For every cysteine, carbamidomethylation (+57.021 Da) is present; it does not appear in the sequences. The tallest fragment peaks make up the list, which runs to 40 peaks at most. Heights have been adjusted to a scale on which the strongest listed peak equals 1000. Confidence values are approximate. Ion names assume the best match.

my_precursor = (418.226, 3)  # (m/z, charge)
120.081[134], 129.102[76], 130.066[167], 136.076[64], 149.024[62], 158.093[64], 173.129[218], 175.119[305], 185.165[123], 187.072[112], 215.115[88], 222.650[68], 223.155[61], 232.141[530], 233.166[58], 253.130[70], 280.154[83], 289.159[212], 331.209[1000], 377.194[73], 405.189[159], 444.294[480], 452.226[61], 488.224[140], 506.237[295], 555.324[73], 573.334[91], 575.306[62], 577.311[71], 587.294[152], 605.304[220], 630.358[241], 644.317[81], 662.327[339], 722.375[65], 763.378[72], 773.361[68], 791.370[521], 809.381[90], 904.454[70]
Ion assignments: 175.119: y1 +R | 232.141: y2 +G | 331.209: y3 +V | 444.294: y4 +L | 222.650: y4²⁺ | 573.334: y5 +E | 630.358: y6 +G | 187.072: b2 +EG | 809.381: b8 | 405.189: b8²⁺ | 158.093: y1-NH3 | 215.115: y2-NH3 | 555.324: y5-H2O | 506.237: b5-H2O | 605.304: b6-H2O | 662.327: b7-H2O | 791.370: b8-H2O | 904.454: b9-H2O
Matches: {"EGVHTVGELVGR": 0.99}
Mods: none
Theoretical neutral mass: 1251.6571 Da
Share of listed intensity explained: 69%
Bond coverage: 7 of 11
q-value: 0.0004
Precursor neutral mass: 1251.656 Da
Residues whose order the peaks leave open: E1-G2, V3-V6

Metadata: Digestion protease: trypsin. Mass spectrometer Q Exactive, fragmentation HCD.